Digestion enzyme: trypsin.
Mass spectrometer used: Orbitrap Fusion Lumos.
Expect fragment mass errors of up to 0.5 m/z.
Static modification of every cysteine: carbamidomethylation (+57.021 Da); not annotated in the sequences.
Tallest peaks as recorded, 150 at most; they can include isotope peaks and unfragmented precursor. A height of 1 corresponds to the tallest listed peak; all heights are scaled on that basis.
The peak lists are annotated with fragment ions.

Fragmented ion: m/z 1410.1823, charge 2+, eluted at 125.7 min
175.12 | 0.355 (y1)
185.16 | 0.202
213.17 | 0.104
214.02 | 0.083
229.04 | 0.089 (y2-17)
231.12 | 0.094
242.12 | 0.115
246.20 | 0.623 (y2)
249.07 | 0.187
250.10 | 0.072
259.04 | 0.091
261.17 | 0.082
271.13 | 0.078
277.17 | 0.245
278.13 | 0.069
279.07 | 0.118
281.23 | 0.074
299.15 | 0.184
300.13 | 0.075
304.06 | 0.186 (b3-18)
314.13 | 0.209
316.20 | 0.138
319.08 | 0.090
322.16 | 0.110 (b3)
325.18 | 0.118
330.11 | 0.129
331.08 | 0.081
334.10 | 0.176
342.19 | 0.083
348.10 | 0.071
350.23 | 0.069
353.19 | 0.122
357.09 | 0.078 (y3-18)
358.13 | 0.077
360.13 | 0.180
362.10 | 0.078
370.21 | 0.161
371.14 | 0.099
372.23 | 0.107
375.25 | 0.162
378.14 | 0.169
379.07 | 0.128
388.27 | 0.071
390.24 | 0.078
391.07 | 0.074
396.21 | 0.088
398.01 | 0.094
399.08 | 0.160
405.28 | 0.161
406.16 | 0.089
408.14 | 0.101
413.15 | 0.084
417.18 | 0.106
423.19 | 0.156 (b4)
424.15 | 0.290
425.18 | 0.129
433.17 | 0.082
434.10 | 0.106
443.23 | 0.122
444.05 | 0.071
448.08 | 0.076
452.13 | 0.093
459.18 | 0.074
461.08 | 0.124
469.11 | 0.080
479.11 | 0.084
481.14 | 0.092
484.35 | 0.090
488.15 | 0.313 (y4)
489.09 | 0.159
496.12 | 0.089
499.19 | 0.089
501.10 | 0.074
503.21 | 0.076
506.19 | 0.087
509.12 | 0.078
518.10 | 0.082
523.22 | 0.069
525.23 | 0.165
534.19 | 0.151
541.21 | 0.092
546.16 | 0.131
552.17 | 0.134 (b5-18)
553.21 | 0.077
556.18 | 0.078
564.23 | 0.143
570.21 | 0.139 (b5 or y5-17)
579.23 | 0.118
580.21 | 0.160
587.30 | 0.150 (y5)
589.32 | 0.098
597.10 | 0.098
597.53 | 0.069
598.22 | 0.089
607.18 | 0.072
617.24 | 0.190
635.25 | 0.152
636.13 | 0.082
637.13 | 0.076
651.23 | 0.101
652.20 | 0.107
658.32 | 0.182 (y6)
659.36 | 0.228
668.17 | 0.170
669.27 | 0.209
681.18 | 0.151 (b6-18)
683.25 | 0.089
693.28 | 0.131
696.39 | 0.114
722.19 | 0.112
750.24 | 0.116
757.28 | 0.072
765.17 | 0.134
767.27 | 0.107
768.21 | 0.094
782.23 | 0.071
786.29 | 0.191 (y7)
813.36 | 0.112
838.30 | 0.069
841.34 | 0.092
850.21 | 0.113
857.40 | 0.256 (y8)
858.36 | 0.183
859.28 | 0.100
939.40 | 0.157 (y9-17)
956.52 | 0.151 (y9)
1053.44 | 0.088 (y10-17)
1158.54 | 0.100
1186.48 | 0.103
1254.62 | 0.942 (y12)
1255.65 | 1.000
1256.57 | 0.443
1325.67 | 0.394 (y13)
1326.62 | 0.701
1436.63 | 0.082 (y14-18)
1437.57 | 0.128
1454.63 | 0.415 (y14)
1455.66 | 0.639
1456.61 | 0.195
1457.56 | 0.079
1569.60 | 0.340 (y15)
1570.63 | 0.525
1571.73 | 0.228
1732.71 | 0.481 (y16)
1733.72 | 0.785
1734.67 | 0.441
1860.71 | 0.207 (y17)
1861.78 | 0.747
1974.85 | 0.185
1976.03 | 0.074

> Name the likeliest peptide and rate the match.
ASYTM[Oxidation]EFLKYDEAPSNVAQAVIEAR, very strong

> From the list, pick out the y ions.
y1, y2, y4, y5, y6, y7, y8, y9, y12, y13, y14, y15, y16 and y17.

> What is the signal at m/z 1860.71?
The ion observed at m/z 1860.71 is y17. It represents the last 17 residues (KYDEAPSNVAQAVIEAR), charge 1+.

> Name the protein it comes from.
Elongation factor G (fusA, P0A6N0), residues 678 to 702.